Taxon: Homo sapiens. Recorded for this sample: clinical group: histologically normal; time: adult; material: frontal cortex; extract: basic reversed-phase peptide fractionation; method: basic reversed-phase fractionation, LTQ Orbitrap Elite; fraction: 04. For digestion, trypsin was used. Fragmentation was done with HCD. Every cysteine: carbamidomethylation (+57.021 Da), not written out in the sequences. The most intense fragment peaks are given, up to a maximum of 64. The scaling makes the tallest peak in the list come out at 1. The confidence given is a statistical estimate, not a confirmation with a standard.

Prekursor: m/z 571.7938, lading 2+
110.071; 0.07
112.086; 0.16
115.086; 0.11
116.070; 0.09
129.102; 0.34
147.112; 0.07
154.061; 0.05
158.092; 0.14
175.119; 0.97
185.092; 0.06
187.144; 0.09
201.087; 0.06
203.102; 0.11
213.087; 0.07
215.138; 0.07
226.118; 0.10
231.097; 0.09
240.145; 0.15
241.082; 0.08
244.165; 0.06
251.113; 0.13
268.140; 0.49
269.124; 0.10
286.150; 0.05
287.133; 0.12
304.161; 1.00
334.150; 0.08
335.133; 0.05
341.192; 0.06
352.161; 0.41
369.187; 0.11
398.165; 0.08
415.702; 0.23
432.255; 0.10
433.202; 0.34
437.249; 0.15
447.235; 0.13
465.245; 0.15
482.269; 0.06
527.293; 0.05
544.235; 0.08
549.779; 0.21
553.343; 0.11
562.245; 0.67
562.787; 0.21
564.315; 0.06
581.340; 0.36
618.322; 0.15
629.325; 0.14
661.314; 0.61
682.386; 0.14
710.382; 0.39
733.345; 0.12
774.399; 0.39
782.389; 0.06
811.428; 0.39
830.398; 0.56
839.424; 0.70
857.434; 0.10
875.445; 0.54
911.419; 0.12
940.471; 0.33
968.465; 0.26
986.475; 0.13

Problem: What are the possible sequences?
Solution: (pyro)-QRTLVEEER
Conf.: 99%

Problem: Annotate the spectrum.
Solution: immonium R-NH3 112.086; y1-NH3 158.092; y1 175.119; internal-TL-CO 187.144; internal-TL 215.138; a2 240.145; b2-NH3 251.113; b2 268.140; y2-H2O 286.150; y2-NH3 287.133; y2 304.161; a3 341.192; b3-NH3 352.161; b3 369.187; y3 433.202; b4-NH3 465.245; b4 482.269; y4-H2O 544.235; a5 553.343; y4 562.245; parent-H2O 2+ 562.787; b5-NH3 564.315; b5 581.340; y5 661.314; a6 682.386; b6 710.382; y6 774.399; a7 811.428; b7 839.424; y7-H2O 857.434; y7 875.445; a8 940.471; b8 968.465

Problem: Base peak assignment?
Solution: The ion observed at m/z 304.161 is y2. It represents the last 2 residues (ER), charge 1+.

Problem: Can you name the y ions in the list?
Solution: y1, y2, y3, y4, y5, y6 and y7.

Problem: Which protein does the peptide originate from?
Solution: SRC kinase signaling inhibitor 1 (SRCIN1, Q9C0H9), residues 711 to 719.

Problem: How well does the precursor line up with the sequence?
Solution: Since the calculated m/z is 571.7937, the error works out to +0.3 ppm.